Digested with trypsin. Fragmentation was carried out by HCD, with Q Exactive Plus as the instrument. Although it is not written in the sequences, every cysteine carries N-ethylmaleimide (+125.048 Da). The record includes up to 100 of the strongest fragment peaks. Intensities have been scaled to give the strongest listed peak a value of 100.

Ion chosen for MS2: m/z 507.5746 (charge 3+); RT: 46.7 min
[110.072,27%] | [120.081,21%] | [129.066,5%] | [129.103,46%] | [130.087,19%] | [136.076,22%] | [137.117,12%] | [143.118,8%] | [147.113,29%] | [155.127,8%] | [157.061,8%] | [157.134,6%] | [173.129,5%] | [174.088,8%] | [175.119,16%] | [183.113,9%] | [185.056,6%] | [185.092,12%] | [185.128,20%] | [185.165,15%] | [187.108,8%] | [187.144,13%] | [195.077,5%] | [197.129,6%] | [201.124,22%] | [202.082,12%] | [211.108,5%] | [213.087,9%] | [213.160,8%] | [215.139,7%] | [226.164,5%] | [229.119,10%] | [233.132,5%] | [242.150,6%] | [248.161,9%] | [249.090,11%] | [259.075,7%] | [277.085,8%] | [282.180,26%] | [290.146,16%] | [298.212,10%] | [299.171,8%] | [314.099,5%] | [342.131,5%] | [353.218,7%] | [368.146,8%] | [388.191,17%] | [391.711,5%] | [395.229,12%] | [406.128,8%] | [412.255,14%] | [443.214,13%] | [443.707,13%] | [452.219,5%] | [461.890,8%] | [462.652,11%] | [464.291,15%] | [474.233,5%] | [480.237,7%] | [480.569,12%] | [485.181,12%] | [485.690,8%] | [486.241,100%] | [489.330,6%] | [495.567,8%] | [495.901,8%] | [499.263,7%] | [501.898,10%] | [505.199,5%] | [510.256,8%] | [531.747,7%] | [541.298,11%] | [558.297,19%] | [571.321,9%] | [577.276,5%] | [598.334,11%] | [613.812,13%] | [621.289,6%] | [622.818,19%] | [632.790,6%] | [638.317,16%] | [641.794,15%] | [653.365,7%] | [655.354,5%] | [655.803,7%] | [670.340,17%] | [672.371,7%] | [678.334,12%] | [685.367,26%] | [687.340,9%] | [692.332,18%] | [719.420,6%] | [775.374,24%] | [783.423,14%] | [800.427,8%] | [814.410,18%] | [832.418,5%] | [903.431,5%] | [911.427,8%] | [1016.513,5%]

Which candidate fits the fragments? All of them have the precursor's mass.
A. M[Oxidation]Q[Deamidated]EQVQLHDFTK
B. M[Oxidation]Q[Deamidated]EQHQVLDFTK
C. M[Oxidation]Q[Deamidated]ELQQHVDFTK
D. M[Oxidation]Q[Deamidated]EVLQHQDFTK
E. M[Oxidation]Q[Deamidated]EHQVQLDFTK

Answer: D

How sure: 99%
Peak annotations: 486.241 (precursor-CH4SO 3+), 129.103 (y1-H2O), 147.113 (y1), 110.072 (immonium H), 775.374 (y6), 120.081 (immonium F), 130.087 (y1-NH3), 622.818 (y10 2+), 558.297 (y9 2+), 388.191 (y6 2+), 638.317 (y5), 443.707 (y7-NH3 2+), 443.214 (y7-H2O 2+), 613.812 (y10-H2O 2+), 395.229 (y3), 678.334 (y11-H2O 2+), 249.090 (a2), 501.898 (precursor-NH3 3+), 248.161 (y2), 687.340 (y11 2+), 213.087 (b2-CH4SO), 277.085 (b2), 510.256 (y4), 406.128 (b3), 259.075 (b2-H2O), 621.289 (y5-NH3), 903.431 (y7), 342.131 (b3-CH4SO), 452.219 (y7 2+), 505.199 (b4), 1016.513 (y8)